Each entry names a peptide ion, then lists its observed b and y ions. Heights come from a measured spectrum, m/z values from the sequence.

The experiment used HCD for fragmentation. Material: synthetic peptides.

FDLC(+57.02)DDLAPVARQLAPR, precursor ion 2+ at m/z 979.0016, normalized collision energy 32
175.119; 100 "y1"
263.103; 40 "b2"
272.172; 70 "y2"
343.209; 40 "y3"
376.187; 20 "b3"
456.293; 30 "y4"
504.309; 90 "y9²⁺"
536.217; 10 "b4"
539.828; 50 "y10²⁺"
584.352; 30 "y5"
596.370; 759 "y11²⁺"
651.244; 10 "b5"
653.883; 559 "y12²⁺"
711.397; 50 "y13²⁺"
766.271; 30 "b6"
791.412; 50 "y14²⁺"
811.490; 20 "y7"
847.954; 999 "y15²⁺"
879.355; 10 "b7"
905.467; 20 "y16²⁺"
950.392; 20 "b8"
1007.611; 40 "y9"
1078.648; 10 "y10"
1501.710; 10 "b13"
1685.832; 50 "b15"
1782.884; 30 "b16"

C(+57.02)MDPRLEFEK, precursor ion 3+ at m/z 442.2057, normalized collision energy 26
147.113; 50 "y1"
292.078; 60 "b2"
407.105; 240 "b3"
423.224; 20 "y3"
459.756; 999 "y7²⁺"
517.269; 20 "y8²⁺"
582.790; 30 "y9²⁺"

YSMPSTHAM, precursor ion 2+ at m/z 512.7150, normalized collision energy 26
150.058; 20 "y1"
251.103; 240 "b2"
322.147; 110 "y6²⁺"
358.154; 40 "y3"
382.143; 20 "b3"
387.667; 200 "y7²⁺"
459.202; 20 "y4"
546.234; 50 "y5"
643.287; 999 "y6"
774.327; 270 "y7"
861.359; 180 "y8"
875.372; 10 "b8"